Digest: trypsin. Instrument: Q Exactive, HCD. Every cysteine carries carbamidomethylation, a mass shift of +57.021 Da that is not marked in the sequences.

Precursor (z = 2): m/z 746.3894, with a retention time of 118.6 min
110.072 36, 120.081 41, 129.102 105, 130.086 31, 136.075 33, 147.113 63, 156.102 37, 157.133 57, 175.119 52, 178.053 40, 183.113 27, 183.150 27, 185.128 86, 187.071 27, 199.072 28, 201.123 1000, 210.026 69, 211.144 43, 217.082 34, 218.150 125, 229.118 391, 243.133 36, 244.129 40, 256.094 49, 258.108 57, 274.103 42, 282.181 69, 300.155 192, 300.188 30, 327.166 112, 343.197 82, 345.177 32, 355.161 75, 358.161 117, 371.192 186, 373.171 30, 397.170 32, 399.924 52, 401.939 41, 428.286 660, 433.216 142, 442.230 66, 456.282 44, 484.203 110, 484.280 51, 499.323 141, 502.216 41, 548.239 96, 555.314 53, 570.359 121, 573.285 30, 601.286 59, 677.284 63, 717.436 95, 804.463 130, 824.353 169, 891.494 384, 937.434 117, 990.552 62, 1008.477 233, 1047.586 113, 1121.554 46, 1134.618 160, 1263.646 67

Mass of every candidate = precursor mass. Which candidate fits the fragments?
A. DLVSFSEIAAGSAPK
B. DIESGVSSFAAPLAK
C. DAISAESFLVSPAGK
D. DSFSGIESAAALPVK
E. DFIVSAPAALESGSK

Answer: B
b and y ions matched: 3 for A, 16 for B, 3 for C, 1 for D and 1 for E.

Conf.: almost certain, 99%
Ion assignments: Imm-F at 120.08, y1-H2O at 129.10, y1-NH3 at 130.09, y1 at 147.11, LA-CO internal at 157.13, PL-CO internal at 183.15, LA internal at 185.13, ES-H2O internal at 199.07, a2 at 201.12, PL internal at 211.14, ES internal at 217.08, y2 at 218.15, b2 at 229.12, IE internal at 243.13, SGV internal at 244.13, ESG-H2O internal at 256.09, ESG internal at 274.10, APL internal at 282.18, b3 at 358.16, ESGV internal at 373.17, y4 at 428.29, b5-H2O at 484.20, y5 at 499.32, b5 at 502.22, y6 at 570.36, a6 at 573.29, b6 at 601.29, y7 at 717.44, y8 at 804.46, y9 at 891.49, y10 at 990.55, y11 at 1047.59, y12 at 1134.62, y13 at 1263.65